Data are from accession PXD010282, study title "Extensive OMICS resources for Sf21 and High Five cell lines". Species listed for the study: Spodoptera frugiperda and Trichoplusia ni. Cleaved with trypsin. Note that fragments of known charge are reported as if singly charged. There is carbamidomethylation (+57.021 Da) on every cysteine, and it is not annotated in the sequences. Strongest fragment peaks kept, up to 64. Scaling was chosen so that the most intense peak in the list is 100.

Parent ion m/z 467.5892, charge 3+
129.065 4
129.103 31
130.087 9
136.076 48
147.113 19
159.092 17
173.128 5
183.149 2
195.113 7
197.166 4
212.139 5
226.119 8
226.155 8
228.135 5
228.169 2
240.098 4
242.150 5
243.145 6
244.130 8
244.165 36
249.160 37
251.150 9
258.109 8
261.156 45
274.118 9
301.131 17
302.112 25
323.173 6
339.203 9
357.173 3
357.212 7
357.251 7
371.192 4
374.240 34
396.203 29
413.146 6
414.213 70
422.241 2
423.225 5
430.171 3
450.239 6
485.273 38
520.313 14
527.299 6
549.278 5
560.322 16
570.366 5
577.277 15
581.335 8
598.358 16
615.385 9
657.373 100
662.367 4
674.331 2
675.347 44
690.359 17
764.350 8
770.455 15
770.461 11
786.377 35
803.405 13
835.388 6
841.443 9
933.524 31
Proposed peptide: KVEQLQDWINK
How sure: almost certain
Elemental formula: C63H101N17O19
Calculated mass: 1399.7460 Da
Matched intensity: 45%
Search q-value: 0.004
Neutral mass: 1399.746 Da
Peak labels: 129.103 [y1-H2O+] | 130.087 [y1-NH3+] | 147.113 [y1+] | 159.092 [imm W] | 228.169 [b2+] | 243.145 [y2-H2O+] | 244.130 [y2-NH3+] | 261.156 [y2+] | 339.203 [b3-H2O+] | 357.212 [b3+] | 371.192 [int. EQL] | 374.240 [y3+] | 414.213 [int. WIN] | 430.171 [int. QDW] | 450.239 [y7-NH3++] | 485.273 [b4+] | 560.322 [y4+] | 570.366 [a5+] | 581.335 [b5-NH3+] | 598.358 [b5+] | 675.347 [y5+] | 786.377 [y6-NH3+] | 803.405 [y6+] | 841.443 [b7+]